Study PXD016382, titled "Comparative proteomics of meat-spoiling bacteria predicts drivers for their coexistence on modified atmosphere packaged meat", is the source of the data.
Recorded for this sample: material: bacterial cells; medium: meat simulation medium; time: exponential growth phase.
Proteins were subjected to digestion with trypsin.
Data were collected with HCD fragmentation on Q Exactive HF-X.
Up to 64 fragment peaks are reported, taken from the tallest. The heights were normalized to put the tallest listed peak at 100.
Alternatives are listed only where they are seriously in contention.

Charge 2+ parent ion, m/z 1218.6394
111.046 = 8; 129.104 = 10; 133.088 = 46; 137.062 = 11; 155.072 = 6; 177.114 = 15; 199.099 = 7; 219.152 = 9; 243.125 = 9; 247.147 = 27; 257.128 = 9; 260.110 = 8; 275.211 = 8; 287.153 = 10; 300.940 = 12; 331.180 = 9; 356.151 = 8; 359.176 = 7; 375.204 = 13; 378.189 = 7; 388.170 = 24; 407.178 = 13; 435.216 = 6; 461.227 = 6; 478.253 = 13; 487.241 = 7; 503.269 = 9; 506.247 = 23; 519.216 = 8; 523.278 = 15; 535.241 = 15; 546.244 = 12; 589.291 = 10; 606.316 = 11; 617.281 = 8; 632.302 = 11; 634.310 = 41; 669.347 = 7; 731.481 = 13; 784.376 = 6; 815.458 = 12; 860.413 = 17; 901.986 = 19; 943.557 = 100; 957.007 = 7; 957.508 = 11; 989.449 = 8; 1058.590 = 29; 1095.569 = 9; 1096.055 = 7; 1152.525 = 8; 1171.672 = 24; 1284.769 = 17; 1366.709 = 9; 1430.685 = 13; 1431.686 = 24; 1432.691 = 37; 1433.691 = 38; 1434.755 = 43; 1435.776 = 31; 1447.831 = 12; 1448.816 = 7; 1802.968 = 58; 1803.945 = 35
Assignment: VFMGAQPEEYIIDPDTELLKK, 0.99
Molecular formula: C111H174N24O35S
Mass error: +14.3 ppm
Bond coverage: 13 of 20
Neutral mass: 2435.264 Da
Stretches of unproven order: V1-F2, P7-E8, P14-D15, T16-L19
Ions assigned:
129.104,y1-H2O
219.152,a2
247.147,b2
257.128,int(GAQ)
260.110,int(MGA)
275.211,y2
356.151,int(PEE)
378.189,b3
388.170,int(MGAQ)
407.178,int(FMGA)
435.216,b4
478.253,a5
506.247,b5
519.216,int(PEEY)
606.316,a6
617.281,b6-NH3
632.302,int(PEEYI)
634.310,b6
731.481,y6
860.413,b8
901.986,y15 2+
943.557,y8
957.007,y16-H2O 2+
957.508,y16-NH3 2+
989.449,b9
1058.590,y9
1095.569,y19 2+
1152.525,b10
1171.672,y10
1284.769,y11
1447.831,y12
1802.968,y15